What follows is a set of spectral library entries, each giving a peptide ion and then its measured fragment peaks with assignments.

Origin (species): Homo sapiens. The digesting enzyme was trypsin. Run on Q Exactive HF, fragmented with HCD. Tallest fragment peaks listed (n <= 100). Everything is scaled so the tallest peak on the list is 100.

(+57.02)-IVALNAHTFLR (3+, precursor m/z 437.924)
98.097=10
100.113=2
101.071=1
110.072=16 <imm H>
120.081=9 <imm F>
129.066=2
129.102=12
130.086=3
136.076=3
143.118=100 <a_1>
147.113=6
157.134=14 <AL-CO internal>
158.093=3 <y_1-NH3>
159.092=1
169.134=28
169.169=6
171.113=7 <b_1>
175.119=12 <y_1>
183.113=2
183.150=3
185.129=5 <AL internal>
185.166=3
186.088=2 <NA internal>
187.087=2
197.129=18
197.164=8
199.181=4
201.123=3
209.103=2 <AH internal>
211.145=1
213.160=2
225.160=2
227.176=2
228.134=3 <LN internal>
231.113=1 <TF-H2O internal>
242.159=2
242.186=21 <a_2>
248.161=2
249.124=3 <TF internal>
260.140=3
270.180=3 <b_2>
272.171=3
278.122=2
287.172=2
288.135=3
288.203=3 <y_2>
299.172=6 <ALN internal>
303.412=2
310.213=4
324.132=2
328.186=3 <y_5-H2O^2>
337.193=8 <y_5^2>
341.221=2 <b_3>
351.169=4
361.246=2
363.708=2 <y_6-H2O^2>
370.211=2 <ALNA internal>
372.713=4 <y_6^2>
402.200=6
405.741=3
409.221=2
412.710=2
420.729=2 <y_7-H2O^2>
421.220=3 <y_7-NH3^2>
429.733=13 <y_7^2>
435.273=6 <y_3>
466.198=8
477.272=2 <y_8-H2O^2>
477.766=3 <y_8-NH3^2>
479.273=2
482.310=6
483.314=10
486.275=11 <y_8^2>
491.760=3
501.267=4
512.790=4
513.285=5 <y_9-NH3^2>
518.301=1
521.794=22 <y_9^2>
536.320=18 <y_4>
562.821=2 <y_10-NH3^2>
565.265=6
571.330=4 <y_10^2>
577.329=2
587.414=5
614.348=10
648.350=2
655.365=3 <y_5-H2O>
660.342=1
673.379=19 <y_5>
678.349=16
713.412=3
744.417=13 <y_6>
777.420=6
840.450=2 <y_7-H2O>
841.436=3 <y_7-NH3>
858.458=22 <y_7>
869.435=2
971.542=5 <y_8>
1042.594=1
Match probability: 90%